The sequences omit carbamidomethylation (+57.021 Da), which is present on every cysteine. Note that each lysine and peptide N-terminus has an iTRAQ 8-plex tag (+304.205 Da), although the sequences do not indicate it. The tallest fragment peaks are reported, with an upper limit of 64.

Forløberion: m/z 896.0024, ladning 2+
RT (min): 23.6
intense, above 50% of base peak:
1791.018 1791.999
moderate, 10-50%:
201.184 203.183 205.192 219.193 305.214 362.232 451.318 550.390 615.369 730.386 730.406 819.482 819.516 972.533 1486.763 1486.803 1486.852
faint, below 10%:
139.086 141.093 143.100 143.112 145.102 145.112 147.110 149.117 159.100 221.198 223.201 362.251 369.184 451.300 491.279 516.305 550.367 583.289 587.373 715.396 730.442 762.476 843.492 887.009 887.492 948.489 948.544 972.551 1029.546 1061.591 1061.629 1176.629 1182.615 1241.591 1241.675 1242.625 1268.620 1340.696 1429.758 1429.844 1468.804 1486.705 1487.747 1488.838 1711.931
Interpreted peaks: y1 (451.32), y2 (550.39), y4 (762.48), y5 (819.48), y6 (948.54), y7 (1061.63), y8 (1176.63), y11 (1429.76), y11++ (715.40), b1 (362.23), b3 (516.31), b4 (615.37), b5 (730.41), b6 (843.49), b7 (972.53), b8 (1029.55), b11 (1340.70), p-H2O++ (887.01), p-NH3++ (887.49), p (1791.02), cleaved tag (305.21)
Rank 1: GPGVDIEGPDVK
Conf.: high
Mods: only the fixed ones | Elemental formula: C65[13C]14H131N19[15N]2O25 | Monoisotopic mass: 1790.0035 Da | Error: -7.4 ppm | Bond coverage: 9 of 11 | Protein match: AHNAK nucleoprotein (AHNAK, A0ABI8ARF9) | Protein's organism: Felis catus | Observed mass: 1789.990 Da | Order not shown by the fragments: P2-G3, P9-D10

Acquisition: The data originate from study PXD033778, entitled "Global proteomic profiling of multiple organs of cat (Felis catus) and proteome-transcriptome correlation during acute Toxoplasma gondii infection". This one is from Felis catus. The protein sample was treated with trypsin for digestion. Note that the instrument was TripleTOF 5600.